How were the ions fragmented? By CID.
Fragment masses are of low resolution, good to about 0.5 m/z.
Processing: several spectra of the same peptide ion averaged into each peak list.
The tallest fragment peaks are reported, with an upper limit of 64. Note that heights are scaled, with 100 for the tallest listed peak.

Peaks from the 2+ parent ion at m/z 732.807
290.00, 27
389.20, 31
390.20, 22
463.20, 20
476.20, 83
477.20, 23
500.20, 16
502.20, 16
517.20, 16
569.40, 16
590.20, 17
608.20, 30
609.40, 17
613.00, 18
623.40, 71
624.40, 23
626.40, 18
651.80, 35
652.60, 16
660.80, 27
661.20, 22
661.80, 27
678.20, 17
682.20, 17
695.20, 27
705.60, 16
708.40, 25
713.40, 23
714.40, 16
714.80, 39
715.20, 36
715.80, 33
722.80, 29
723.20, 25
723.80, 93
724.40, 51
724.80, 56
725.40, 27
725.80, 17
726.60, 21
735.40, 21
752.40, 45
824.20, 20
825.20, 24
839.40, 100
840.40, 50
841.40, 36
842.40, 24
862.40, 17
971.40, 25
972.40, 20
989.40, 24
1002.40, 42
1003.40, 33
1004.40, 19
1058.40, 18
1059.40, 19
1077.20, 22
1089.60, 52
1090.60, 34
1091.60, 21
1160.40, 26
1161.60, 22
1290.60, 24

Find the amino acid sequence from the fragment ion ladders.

Neutral mass 1463.599 Da (precursor m/z 732.807, 2+).

y ladder from the C-terminus, baseline water + proton = 19.018:
y2 290.00: +270.98 = possibly D + R
y3 389.20: +99.20 = V
y4 476.20: +87.00 = S
y5 623.40: +147.20 = F
y6 752.40: +129.00 = E
y7 839.40: +87.00 = S
y8 1002.40: +163.00 = Y
y9 1089.60: +87.20 = S
y10 1160.40: +70.80 = A
Difference between MH+ and the last y ion: 304.21 = a stretch that the mass alone does not identify

b series (read from the N-terminus; start 1.007, a proton):
b(n) 463.20: +462.19 = a stretch that the mass alone does not identify
b(n) 713.40: +250.20 = possibly C + F, or C + M(+15.99), or H + L/I, or S + Y
b(n) 989.40: +276.00 = possibly E + F, or E + M(+15.99), or L/I + Y
b(n) 1290.60: +301.20 = possibly D + W
Step from the last b ion to MH+ less water: 156.00 = R

Given the precursor mass, the b ion at 1290.60 and the y ion at 290.00 break bonds that are 114.99 apart: D

Sequence with mass gaps: {304.21}ASYSEFSVDR.

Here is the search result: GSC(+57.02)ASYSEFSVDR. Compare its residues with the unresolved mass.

Gap 304.21 -> GSC(+57.02) (304.084)
Whole peptide: calculated 1463.599 Da, measured 1463.599.

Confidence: 0.99
Annotated peaks: {"y2": 290.00, "y3": 389.20, "y4": 476.20, "y5": 623.40, "y6": 752.40, "y7": 839.40, "y8": 1002.40, "y9": 1089.60, "y10": 1160.40, "y11^2+": 660.80, "b5": 463.20, "b7": 713.40, "b9": 989.40, "b12": 1290.60, "b6-H2O": 608.20, "b7-H2O": 695.20, "b8-H2O": 824.20, "b9-H2O": 971.40, "b10-H2O": 1058.40, "parent-H2O^2+": 723.80, "y4 13C": 477.20, "y5 13C": 624.40, "y7 13C": 840.40, "y8 13C": 1003.40, "y9 13C": 1090.60, "y10 13C": 1161.60}